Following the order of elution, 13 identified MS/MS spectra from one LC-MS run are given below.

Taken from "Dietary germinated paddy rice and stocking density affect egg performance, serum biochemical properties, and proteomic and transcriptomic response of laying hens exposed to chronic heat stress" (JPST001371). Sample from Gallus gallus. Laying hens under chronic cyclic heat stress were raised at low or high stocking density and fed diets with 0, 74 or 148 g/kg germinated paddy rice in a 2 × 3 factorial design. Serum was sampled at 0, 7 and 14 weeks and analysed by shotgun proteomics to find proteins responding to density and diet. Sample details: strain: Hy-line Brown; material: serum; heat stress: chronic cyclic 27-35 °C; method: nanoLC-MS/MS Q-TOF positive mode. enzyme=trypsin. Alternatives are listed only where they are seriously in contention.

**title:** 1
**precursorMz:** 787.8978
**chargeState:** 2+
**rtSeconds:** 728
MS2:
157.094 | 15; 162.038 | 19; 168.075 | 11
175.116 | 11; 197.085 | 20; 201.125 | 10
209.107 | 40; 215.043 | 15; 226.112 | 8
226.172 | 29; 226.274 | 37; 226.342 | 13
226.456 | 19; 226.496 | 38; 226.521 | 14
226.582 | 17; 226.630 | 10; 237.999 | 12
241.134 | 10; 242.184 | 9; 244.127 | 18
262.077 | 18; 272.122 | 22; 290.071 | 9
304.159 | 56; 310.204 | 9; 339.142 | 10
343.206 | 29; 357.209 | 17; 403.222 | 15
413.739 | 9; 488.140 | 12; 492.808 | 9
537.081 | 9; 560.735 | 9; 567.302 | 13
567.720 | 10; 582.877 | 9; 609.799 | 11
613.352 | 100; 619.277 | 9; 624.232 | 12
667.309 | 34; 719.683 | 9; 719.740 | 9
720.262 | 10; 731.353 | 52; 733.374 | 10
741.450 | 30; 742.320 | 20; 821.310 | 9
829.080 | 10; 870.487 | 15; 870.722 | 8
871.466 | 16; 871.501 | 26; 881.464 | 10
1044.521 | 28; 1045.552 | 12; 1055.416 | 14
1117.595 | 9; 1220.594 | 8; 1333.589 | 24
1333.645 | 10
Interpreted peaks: y1+ 175.116, y2+ 304.159, y3+ 403.222, y5+ 613.352, y6+ 741.450, y7+ 870.487, y8+ 1044.521, y9++ 609.799, y10+ 1333.645, y10++ 667.309, y11++ 731.353, b2+ 242.184, b3+ 357.209, int(PIV) 310.204
Proposed peptide: IKDC[+71.0371]C[+71.0371]EKPIVER 90%

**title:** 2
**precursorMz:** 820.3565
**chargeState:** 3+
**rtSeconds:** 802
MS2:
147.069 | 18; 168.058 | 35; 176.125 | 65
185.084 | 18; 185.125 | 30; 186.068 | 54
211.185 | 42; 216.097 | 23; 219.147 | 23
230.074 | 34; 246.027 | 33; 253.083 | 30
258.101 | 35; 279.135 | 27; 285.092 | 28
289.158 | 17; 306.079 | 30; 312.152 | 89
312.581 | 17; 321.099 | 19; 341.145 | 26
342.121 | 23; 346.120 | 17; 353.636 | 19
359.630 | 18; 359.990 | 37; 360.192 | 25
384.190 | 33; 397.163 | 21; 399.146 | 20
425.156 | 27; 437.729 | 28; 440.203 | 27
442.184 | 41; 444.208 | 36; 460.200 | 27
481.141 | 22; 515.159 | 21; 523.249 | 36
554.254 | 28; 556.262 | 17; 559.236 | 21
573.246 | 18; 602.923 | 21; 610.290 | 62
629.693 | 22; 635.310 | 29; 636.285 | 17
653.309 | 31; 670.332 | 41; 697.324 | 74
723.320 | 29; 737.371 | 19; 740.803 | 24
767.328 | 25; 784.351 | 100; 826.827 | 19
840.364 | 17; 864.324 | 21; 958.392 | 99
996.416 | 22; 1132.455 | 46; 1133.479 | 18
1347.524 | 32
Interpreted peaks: y2+ 289.158, y3+ 360.192, y4+ 523.249, y5+ 610.290, y6+ 697.324, y7+ 784.351, y8+ 958.392, y9+ 1132.455, y11+ 1347.524, b2+ 258.101, b4+ 460.200, b6+ 670.332, b3-H2O+ 341.145, b3-NH3+ 342.121, b4-H2O+ 442.184, b6-NH3+ 653.309, b7-NH3+ 767.328, b9-NH3+ 996.416, int(SSSY) 425.156, int(PIND) 440.203, int(PINDN) 554.254
Proposed peptide: QETTPINDNVSQC[+71.0371]C[+71.0371]SSSYANR 90%

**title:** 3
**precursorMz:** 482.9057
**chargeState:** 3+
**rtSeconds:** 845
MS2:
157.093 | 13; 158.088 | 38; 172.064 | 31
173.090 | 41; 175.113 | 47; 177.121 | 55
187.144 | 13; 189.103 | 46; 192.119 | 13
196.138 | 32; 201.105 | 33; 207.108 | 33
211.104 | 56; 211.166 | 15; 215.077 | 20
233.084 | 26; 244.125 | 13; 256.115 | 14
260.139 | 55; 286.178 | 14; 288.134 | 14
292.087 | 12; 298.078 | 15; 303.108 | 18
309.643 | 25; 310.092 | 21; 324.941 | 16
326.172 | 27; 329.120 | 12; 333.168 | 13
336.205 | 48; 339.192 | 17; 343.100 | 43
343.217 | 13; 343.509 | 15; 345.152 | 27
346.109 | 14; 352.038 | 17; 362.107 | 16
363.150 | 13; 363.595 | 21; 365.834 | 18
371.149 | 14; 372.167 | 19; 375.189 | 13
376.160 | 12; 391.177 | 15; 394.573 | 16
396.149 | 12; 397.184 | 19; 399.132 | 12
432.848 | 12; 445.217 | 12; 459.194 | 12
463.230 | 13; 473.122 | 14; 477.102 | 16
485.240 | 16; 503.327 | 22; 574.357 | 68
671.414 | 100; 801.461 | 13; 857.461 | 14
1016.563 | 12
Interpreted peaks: y1+ 175.113, y4+ 503.327, y5+ 574.357, y6+ 671.414, y6++ 336.205, y8+ 857.461, b2+ 288.134, b3+ 345.152, b4+ 459.194, y1-NH3+ 158.088, y2-NH3+ 286.178, a2+ 260.139, int(GNM) 303.108
Proposed peptide: C[+71.0371]IGNMGEPASLKR 90%

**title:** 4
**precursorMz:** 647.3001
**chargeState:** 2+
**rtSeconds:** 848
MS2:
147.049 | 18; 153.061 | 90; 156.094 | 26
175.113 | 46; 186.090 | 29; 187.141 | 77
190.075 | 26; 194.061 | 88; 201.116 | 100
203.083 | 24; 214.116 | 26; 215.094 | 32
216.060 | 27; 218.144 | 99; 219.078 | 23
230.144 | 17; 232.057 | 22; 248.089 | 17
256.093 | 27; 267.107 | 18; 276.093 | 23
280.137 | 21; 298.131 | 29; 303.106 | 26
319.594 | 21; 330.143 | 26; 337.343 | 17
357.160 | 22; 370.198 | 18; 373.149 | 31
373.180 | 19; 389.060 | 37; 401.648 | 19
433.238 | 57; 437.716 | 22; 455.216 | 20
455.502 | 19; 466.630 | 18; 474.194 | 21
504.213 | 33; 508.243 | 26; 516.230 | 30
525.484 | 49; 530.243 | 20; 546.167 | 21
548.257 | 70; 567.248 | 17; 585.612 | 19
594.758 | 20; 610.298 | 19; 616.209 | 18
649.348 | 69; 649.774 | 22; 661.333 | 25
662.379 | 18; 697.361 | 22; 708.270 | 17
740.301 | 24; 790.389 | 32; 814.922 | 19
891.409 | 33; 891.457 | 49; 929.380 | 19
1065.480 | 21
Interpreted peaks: y4+ 433.238, y5+ 548.257, y6+ 661.333, y7+ 790.389, y8+ 891.457, y9+ 1065.480, b4+ 504.213, y2-H2O+ 230.144, y5-H2O+ 530.243, y8-NH3++ 437.716, a2+ 201.116
Proposed peptide: DIC[+71.0371]TEIDGQTK 90%

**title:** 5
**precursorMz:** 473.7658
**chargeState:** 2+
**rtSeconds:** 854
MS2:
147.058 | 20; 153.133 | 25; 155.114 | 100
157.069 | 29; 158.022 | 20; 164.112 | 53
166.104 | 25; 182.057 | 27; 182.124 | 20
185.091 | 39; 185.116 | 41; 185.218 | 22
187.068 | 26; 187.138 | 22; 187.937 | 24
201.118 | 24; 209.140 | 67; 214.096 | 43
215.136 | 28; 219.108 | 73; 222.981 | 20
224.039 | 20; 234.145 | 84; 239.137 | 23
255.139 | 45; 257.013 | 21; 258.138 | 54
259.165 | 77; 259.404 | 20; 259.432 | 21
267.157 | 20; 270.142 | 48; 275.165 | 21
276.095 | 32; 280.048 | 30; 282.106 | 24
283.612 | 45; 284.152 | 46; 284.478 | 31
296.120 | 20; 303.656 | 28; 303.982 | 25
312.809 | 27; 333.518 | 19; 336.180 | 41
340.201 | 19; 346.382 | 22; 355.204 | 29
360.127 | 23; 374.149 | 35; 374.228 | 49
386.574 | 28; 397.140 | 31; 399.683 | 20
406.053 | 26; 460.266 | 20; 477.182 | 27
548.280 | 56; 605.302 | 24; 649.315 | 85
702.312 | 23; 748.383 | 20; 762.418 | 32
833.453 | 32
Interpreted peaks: y2+ 275.165, y3+ 374.228, y4+ 548.280, y5+ 649.315, y6+ 762.418, y7+ 833.453, y2-NH3+ 258.138
Proposed peptide: IALTC[+71.0371]VQK 90%

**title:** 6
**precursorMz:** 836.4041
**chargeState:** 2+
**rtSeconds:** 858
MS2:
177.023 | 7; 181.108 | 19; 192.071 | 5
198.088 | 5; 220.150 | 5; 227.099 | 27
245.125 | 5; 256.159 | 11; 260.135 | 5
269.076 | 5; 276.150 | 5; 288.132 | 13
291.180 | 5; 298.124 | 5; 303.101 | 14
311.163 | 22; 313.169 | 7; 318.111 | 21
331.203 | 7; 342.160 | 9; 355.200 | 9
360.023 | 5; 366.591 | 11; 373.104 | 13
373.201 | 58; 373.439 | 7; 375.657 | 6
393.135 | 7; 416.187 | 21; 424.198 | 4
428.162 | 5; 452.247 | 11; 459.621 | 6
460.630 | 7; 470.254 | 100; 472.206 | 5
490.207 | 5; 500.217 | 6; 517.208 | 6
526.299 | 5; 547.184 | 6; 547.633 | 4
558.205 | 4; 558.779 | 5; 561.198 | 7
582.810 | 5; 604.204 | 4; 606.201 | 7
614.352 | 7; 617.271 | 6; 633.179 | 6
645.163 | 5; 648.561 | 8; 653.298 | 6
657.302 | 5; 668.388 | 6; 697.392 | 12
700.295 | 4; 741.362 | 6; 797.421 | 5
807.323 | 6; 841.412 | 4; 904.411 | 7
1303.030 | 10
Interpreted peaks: y2+ 276.150, y3+ 373.201, y4+ 470.254, b2+ 288.132, b3+ 416.187, y4-H2O+ 452.247, a2+ 260.135
Proposed peptide: LC[+71.0371]QLC[+71.0371]QGSGGIPPEK 90%

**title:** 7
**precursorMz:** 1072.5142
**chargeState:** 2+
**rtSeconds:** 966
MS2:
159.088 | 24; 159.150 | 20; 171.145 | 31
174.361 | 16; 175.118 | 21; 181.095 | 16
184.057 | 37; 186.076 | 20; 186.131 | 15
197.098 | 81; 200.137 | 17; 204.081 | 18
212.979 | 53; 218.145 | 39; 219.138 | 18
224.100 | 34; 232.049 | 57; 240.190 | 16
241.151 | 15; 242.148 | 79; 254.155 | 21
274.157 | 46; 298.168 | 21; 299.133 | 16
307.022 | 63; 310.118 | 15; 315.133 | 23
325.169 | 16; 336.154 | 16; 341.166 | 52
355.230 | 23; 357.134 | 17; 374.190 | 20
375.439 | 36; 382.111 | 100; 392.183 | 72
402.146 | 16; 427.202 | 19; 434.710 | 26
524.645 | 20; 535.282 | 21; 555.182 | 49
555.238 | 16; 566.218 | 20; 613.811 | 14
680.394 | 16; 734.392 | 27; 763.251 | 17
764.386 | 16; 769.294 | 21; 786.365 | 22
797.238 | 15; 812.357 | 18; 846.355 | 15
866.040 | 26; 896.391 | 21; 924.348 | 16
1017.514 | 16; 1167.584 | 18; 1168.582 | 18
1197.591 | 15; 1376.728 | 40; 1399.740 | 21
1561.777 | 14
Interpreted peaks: y2+ 218.145, y3+ 392.183, y4+ 555.238, y13+ 1561.777, b2+ 242.148, b3+ 355.230, b10+ 1167.584, y2-H2O+ 200.137, b14-H2O++ 786.365, b10+ isotope 1168.582
Proposed peptide: LQLNNLRAEDTGTYYC[+71.0371]AK 90%

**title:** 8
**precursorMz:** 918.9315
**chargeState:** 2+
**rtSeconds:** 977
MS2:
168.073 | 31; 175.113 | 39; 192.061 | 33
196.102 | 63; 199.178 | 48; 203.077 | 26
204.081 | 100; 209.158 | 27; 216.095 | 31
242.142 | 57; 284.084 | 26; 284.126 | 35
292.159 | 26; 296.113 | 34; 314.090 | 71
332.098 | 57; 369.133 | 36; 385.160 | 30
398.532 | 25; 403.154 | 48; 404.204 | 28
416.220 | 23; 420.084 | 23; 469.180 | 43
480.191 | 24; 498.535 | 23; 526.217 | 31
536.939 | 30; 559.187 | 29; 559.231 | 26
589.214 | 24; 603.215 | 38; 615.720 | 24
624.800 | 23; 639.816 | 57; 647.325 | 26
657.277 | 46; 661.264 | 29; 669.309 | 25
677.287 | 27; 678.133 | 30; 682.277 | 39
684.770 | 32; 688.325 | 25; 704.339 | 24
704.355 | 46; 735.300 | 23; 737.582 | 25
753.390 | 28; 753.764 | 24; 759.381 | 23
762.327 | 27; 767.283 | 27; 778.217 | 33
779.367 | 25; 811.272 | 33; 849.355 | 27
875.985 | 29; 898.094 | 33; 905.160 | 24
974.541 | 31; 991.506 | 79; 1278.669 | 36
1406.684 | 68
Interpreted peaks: y1+ 175.113, y5+ 647.325, y8+ 991.506, y10+ 1278.669, y10++ 639.816, y12+ 1406.684, y13++ 753.390, b3+ 332.098, b6+ 559.231, b3-H2O+ 314.090, int(C[+71.0371]LD) 403.154
Proposed peptide: ESDVGAC[+71.0371]LDTKEIVMR 90%

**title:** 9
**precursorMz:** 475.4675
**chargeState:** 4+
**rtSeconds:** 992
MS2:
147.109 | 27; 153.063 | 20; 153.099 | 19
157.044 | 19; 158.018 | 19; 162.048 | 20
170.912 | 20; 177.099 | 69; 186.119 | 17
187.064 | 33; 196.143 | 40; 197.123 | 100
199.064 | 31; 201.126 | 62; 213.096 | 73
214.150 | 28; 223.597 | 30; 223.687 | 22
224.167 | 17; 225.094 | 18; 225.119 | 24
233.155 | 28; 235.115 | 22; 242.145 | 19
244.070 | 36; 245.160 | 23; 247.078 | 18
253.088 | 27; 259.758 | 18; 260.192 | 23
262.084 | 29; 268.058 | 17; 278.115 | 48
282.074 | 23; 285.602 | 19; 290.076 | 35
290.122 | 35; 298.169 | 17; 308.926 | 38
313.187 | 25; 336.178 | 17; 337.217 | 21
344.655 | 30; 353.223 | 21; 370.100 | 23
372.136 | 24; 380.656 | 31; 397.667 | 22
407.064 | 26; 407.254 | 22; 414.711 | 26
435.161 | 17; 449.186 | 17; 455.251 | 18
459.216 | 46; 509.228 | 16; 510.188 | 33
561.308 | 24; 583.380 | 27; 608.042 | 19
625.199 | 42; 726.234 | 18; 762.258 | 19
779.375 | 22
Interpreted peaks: y1+ 147.109, y2+ 260.192, y3+ 407.254, y7+ 779.375, b2-NH3+ 199.064, b3-H2O+ 372.136
Proposed peptide: TNC[+71.0371]DLLHDHGEADFLK 90%

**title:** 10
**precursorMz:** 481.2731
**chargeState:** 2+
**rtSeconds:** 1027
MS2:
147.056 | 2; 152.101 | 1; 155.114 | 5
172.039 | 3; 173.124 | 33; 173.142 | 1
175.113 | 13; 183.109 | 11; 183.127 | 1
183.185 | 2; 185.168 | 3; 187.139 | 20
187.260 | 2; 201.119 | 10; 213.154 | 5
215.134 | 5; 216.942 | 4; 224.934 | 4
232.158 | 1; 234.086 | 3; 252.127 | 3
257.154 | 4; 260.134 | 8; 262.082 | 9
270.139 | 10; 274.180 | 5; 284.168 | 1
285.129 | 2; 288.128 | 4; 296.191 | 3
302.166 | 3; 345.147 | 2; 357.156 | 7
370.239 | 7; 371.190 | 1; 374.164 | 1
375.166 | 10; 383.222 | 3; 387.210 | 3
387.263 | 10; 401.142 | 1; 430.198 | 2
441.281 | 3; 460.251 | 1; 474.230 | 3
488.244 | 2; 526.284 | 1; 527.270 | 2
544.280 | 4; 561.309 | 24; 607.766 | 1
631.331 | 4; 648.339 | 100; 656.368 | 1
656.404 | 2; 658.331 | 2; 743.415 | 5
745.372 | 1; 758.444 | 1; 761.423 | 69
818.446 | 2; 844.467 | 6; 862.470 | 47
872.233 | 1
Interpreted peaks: y1+ 175.113, y2+ 274.180, y3+ 387.263, y4+ 561.309, y5+ 648.339, y6+ 761.423, y7+ 862.470, b2+ 201.119, y2-NH3+ 257.154, y3-NH3+ 370.239, y4-NH3+ 544.280, y6-H2O+ 743.415, y7-H2O+ 844.467, b2-H2O+ 183.109, b3-H2O+ 296.191, b4-H2O+ 383.222, a2+ 173.124, int(TL-CO) 187.139, int(LV) 213.154, int(TL) 215.134, int(SC[+71.0371]-CO) 234.086, int(C[+71.0371]L-CO) 260.134, int(SC[+71.0371]) 262.082, int(C[+71.0371]L) 288.128, int(TLS) 302.166, int(LSC[+71.0371]-H2O) 357.156, int(LSC[+71.0371]) 375.166, int(SC[+71.0371]LV) 474.230, int(LSC[+71.0371]L) 488.244
Proposed peptide: VTLSC[+71.0371]LVR 90%

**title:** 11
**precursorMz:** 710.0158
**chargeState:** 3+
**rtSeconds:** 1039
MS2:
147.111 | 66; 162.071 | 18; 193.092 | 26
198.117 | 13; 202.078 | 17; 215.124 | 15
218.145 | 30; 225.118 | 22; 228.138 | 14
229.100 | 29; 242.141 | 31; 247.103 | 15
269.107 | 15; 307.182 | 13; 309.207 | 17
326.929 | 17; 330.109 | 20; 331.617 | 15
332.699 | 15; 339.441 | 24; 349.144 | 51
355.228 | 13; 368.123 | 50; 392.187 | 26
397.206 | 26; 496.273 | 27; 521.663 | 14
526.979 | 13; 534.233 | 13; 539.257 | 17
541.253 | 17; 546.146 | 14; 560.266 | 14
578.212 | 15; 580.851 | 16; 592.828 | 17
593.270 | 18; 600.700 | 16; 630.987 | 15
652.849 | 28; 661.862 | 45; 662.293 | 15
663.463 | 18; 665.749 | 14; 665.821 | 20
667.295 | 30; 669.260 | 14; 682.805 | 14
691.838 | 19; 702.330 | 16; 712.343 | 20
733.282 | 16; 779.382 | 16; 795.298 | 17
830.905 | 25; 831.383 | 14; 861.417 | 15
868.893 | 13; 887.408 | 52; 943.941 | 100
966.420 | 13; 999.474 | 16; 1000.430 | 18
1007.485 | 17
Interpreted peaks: y1+ 147.111, y2+ 218.145, y3+ 392.187, y4+ 539.257, y5+ 702.330, y15++ 887.408, y16++ 943.941, b2+ 242.141, b3+ 355.228, b15++ 868.893, y17-NH3++ 999.474, b2-NH3+ 225.118
Proposed peptide: LQLNNLRAEDTGTYFC[+71.0371]AK 90%

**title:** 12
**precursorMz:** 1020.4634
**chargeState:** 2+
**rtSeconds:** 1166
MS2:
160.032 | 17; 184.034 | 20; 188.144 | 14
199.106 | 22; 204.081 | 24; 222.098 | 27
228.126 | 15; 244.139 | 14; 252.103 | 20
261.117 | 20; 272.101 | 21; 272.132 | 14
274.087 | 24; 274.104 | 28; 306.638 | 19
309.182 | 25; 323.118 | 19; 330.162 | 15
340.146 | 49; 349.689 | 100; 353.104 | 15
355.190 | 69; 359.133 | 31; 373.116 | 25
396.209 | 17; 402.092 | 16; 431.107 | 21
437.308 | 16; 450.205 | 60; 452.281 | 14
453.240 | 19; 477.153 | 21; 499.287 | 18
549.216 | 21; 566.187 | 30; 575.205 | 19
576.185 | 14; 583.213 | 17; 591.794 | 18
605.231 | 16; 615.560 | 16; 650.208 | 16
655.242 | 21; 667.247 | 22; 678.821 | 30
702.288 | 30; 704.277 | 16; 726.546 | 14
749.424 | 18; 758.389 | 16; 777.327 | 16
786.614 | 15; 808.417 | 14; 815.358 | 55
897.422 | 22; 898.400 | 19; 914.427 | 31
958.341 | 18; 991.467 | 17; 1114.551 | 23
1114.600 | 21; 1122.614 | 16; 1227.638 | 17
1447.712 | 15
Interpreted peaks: y3+ 450.205, y5+ 702.288, y6+ 815.358, y7+ 914.427, y9+ 1114.551, y10+ 1227.638, y12+ 1447.712, b6+ 650.208, y7-NH3+ 897.422, int(SEG) 274.104
Proposed peptide: MAC[+71.0371]SEGYLSIVIHDTC[+71.0371]R 90%

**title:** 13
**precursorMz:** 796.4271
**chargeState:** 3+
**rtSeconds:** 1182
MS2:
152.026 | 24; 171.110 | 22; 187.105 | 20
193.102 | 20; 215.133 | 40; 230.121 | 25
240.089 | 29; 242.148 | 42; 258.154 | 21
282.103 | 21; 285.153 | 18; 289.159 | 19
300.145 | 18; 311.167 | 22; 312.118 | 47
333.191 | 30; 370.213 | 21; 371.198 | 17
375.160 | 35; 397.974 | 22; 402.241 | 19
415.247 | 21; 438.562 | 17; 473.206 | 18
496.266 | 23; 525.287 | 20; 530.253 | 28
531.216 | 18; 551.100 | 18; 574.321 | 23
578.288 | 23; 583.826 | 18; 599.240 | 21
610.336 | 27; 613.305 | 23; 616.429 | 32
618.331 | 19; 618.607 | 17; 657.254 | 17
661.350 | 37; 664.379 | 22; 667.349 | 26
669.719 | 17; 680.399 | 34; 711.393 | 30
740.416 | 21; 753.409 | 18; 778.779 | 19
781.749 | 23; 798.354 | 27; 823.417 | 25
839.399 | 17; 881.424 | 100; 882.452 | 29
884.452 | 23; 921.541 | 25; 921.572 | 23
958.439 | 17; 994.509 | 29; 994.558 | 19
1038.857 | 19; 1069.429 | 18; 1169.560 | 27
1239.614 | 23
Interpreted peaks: y2+ 289.159, y5+ 574.321, y6+ 661.350, y8+ 881.424, y9+ 994.509, y11+ 1239.614, b2+ 242.148, b6+ 680.399, b8+ 921.541, b9++ 525.287, y3-H2O+ 370.213, y3-NH3+ 371.198, int(NPV) 311.167, int(QVAC[+71.0371]) 473.206
Proposed peptide: IQKNPVLQQVAC[+71.0371]LGYSSVVNR 90%